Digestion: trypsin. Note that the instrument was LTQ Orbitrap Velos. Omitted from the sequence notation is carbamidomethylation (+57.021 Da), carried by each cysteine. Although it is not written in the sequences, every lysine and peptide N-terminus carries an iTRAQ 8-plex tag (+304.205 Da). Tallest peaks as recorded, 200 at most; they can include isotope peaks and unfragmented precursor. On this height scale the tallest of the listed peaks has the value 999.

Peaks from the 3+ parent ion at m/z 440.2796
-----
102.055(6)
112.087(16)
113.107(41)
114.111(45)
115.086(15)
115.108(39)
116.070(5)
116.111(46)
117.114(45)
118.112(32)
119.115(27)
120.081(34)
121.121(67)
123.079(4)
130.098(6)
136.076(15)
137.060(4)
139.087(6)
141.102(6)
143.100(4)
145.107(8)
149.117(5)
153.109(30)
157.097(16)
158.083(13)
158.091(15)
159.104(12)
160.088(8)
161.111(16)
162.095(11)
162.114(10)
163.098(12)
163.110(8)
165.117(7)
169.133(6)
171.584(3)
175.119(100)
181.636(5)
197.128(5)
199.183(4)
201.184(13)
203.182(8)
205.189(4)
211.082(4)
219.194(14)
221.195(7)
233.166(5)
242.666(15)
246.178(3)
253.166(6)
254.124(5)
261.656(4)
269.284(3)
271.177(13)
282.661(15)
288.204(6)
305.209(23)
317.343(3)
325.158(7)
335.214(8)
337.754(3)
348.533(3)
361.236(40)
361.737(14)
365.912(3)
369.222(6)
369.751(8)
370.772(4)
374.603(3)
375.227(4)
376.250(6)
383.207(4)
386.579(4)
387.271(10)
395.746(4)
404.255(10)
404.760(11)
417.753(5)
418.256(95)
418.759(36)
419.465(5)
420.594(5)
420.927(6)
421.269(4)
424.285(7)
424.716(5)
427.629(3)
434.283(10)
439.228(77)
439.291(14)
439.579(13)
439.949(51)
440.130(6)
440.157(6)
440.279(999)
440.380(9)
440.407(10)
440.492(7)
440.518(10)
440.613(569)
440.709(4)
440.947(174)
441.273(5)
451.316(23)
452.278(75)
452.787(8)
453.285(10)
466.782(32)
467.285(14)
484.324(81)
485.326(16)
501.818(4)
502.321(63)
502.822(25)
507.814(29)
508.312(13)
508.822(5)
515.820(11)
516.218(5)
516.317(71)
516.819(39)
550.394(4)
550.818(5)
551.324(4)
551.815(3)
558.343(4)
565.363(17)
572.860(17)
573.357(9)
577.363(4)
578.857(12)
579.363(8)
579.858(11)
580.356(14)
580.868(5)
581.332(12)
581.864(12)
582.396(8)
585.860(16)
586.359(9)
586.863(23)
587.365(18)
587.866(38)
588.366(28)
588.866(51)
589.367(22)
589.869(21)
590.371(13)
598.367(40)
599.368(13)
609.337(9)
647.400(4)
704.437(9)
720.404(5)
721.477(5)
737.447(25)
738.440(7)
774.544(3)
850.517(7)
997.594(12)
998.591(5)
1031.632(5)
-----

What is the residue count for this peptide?
Peptide length = 8 residues.

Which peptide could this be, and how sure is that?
{"FIRNPVIR": "confident, 99%"}

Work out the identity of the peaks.
112.087 -> R-NH3 immonium, 113.107 -> reporter, 114.111 -> reporter, 115.108 -> reporter, 116.111 -> reporter, 117.114 -> reporter, 118.112 -> reporter, 119.115 -> reporter, 121.121 -> reporter, 158.091 -> y1-NH3, 169.133 -> int(PV-CO), 175.119 -> y1, 197.128 -> int(PV), 242.666 -> y4^2, 271.177 -> y2-NH3, 288.204 -> y2, 361.236 -> b3^2, 361.737 -> b3^2 M+1, 369.222 -> y6-NH3^2, 387.271 -> y3, 418.256 -> b4^2, 418.759 -> b4^2 M+1, 424.285 -> a1, 434.283 -> y7^2, 440.279 -> prec^3, 452.278 -> b1, 453.285 -> b1 M+1, 466.782 -> b5^2, 467.285 -> b5^2 M+1, 484.324 -> y4, 485.326 -> y4 M+1, 507.814 -> b6-NH3^2, 508.312 -> b6-NH3^2 M+1, 516.317 -> b6^2, 516.819 -> b6^2 M+1, 565.363 -> b2, 572.860 -> b7^2, 573.357 -> b7^2 M+1, 581.332 -> y5-NH3, 598.367 -> y5, 599.368 -> y5 M+1, 704.437 -> b3-NH3, 721.477 -> b3, 737.447 -> y6-NH3, 850.517 -> y7-NH3, 1031.632 -> b6

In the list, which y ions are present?
y1, y2, y3, y4, y5 and y7.

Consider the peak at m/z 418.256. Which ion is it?
m/z 418.256 = b4^2; the first 4 residues (FIRN), charge 2+.

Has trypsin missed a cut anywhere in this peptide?
The number of missed sites is 1: after R3.

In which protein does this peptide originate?
Uncharacterized protein (PTTT1_LOCUS3010, A0A8J9SDR7), residues 53 to 60.